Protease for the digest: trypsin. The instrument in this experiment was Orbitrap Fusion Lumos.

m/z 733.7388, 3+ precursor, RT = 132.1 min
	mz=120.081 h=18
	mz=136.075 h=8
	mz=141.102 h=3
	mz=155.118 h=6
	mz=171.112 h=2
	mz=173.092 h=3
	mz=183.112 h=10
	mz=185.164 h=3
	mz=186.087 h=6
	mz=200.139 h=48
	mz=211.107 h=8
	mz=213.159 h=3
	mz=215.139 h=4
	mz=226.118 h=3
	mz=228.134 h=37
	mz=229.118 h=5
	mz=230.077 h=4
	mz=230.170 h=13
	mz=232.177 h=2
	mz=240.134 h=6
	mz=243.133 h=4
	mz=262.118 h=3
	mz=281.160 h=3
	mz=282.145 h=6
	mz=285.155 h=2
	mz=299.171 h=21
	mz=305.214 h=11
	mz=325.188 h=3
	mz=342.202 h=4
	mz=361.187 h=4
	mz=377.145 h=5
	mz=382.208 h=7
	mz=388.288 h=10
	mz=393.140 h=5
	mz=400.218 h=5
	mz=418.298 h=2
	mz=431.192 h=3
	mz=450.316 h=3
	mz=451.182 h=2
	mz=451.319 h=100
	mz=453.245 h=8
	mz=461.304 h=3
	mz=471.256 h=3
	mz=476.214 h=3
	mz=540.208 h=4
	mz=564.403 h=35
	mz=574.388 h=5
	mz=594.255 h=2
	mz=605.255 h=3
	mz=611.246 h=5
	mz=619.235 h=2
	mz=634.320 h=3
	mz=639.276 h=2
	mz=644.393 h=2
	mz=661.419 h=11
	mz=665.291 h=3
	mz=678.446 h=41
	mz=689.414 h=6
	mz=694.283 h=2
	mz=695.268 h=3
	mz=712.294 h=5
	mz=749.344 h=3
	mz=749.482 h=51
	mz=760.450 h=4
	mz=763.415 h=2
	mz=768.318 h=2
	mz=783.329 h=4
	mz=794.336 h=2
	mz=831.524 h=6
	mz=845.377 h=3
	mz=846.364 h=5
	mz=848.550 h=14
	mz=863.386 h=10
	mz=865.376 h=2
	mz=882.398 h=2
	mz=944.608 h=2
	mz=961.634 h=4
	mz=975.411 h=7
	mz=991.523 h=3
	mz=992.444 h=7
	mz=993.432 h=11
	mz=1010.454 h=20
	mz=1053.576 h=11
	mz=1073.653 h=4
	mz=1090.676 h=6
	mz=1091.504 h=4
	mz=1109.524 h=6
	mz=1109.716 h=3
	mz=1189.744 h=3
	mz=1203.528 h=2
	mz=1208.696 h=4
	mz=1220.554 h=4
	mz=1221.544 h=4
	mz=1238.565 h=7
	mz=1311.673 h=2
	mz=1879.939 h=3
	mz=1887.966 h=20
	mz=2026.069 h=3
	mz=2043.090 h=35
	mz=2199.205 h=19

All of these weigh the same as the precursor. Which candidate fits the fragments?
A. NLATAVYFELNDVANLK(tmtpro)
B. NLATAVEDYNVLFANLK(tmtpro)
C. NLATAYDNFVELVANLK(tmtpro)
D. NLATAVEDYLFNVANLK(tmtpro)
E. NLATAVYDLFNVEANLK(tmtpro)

C, namely NLATAYDNFVELVANLK(tmtpro). Match counts for b and y ions: 9 for A, 9 for B, 18 for C, 9 for D and 8 for E.

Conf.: secure, 99%
Peak labels: 120.081 -> imm F | 136.075 -> imm Y | 171.112 -> int VA | 173.092 -> int AT | 185.164 -> int LV-CO | 186.087 -> int AN | 200.139 -> a2 | 211.107 -> b2-NH3 | 213.159 -> int LV | 215.139 -> int EL-CO | 228.134 -> b2 | 229.118 -> int VE | 230.077 -> int DN | 243.133 -> int EL | 262.118 -> int NF | 281.160 -> b3-H2O | 282.145 -> b3-NH3 | 285.155 -> int VAN | 299.171 -> b3 | 305.214 -> tag ion | 342.202 -> int VEL | 361.187 -> int NFV | 377.145 -> int DNF | 382.208 -> b4-H2O | 393.140 -> int YDN | 400.218 -> b4 | 451.182 -> int TAYD | 451.319 -> y1 | 453.245 -> b5-H2O | 471.256 -> b5 | 476.214 -> int DNFV | 540.208 -> int YDNF | 564.403 -> y2 | 634.320 -> b6 | 661.419 -> y3-NH3 | 678.446 -> y3 | 749.344 -> b7 | 749.482 -> y4 | 831.524 -> y5-NH3 | 845.377 -> b8-H2O | 846.364 -> b8-NH3 | 848.550 -> y5 | 863.386 -> b8 | 944.608 -> y6-NH3 | 961.634 -> y6 | 992.444 -> b9-H2O | 993.432 -> b9-NH3 | 1010.454 -> b9 | 1073.653 -> y7-NH3 | 1090.676 -> y7 | 1091.504 -> b10-H2O | 1109.524 -> b10 | 1189.744 -> y8 | 1220.554 -> b11-H2O | 1221.544 -> b11-NH3 | 1238.565 -> b11 | 2199.205 -> parent